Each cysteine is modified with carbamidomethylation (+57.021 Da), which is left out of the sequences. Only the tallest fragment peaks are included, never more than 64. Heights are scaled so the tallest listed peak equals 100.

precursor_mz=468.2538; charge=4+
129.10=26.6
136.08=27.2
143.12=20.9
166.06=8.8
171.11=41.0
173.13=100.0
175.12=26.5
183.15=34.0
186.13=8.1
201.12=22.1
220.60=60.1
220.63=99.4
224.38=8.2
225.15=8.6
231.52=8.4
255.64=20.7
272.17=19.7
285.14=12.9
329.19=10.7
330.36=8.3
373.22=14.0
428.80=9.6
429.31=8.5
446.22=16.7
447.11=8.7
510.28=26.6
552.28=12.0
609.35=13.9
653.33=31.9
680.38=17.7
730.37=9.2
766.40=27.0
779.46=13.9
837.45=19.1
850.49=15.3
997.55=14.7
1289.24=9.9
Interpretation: SLPLGMHHFAVAVHTPR
Confidence in the match: confident
Mods: none
Formula: C85H132N26O20S
Error: +1.5 ppm
Intensity explained: 37%
Protein's organism: Toxoplasma gondii
Explained peaks:
129.10=26.6 <unknown>
136.08=27.2 <unknown>
143.12=20.9 <unknown>
166.06=8.8 <unknown>
171.11=41.0 <unknown>
173.13=100.0 <a2+>
175.12=26.5 <y1+>
183.15=34.0 <unknown>
186.13=8.1 <unknown>
201.12=22.1 <b2+>
220.60=60.1 <unknown>
220.63=99.4 <unknown>
224.38=8.2 <unknown>
225.15=8.6 <unknown>
231.52=8.4 <unknown>
255.64=20.7 <y4++>
272.17=19.7 <y2+>
285.14=12.9 <unknown>
329.19=10.7 <unknown>
330.36=8.3 <unknown>
373.22=14.0 <y3+>
428.80=9.6 <unknown>
429.31=8.5 <unknown>
446.22=16.7 <unknown>
447.11=8.7 <unknown>
510.28=26.6 <y4+>
552.28=12.0 <unknown>
609.35=13.9 <y5+>
653.33=31.9 <unknown>
680.38=17.7 <y6+>
730.37=9.2 <y13++>
766.40=27.0 <unknown>
779.46=13.9 <y7+>
837.45=19.1 <unknown>
850.49=15.3 <y8+>
997.55=14.7 <y9+>
1289.24=9.9 <unknown>

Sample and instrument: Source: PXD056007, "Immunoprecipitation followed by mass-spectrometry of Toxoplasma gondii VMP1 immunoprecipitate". The biological material was derived from Toxoplasma gondii RH. Protein cleavage by trypsin. MS/MS on Q Exactive HF, fragmentation by HCD.